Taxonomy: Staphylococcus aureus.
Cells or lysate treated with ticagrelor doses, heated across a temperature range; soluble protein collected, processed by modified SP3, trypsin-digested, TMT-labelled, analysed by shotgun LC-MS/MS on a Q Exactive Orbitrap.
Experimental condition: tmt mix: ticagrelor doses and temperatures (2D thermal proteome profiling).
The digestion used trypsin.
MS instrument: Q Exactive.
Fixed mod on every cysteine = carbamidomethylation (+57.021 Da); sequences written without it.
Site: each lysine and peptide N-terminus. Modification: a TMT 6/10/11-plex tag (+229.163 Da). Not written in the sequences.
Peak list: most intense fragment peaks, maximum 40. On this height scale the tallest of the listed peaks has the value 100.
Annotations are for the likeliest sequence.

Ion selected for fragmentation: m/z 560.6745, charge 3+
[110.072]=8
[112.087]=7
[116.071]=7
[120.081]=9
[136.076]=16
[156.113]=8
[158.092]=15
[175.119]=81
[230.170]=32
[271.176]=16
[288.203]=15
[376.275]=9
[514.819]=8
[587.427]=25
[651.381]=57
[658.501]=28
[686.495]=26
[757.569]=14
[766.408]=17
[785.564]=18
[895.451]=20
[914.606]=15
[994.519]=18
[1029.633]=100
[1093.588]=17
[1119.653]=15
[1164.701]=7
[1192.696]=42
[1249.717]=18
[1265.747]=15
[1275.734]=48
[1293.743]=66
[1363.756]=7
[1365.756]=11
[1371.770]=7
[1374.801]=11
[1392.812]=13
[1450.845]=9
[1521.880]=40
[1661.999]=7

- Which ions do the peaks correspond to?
  175.119: y1 +R | 288.203: y2 +L | 651.381: y5 +YTV | 766.408: y6 +D | 895.451: y7 +E | 994.519: y8 +V | 1093.588: y9 +V | 587.427: b1 +K | 686.495: b2 +V | 785.564: b3 +V | 914.606: b4 +E | 1029.633: b5 +D | 1192.696: b6 +Y | 1293.743: b7 +T | 1392.812: b8 +V | 158.092: y1-NH3 | 271.176: y2-NH3 | 1275.734: b7-H2O | 1374.801: b8-H2O | 658.501: a2 | 757.569: a3 | 1164.701: a6 | 1265.747: a7 | 112.087: imm R-NH3 | 136.076: imm Y | 230.170: intact tag

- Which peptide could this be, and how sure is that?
  KVVEDYTVLR (confidence 0.99)

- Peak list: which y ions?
  y1, y2, y5, y6, y7, y8 and y9.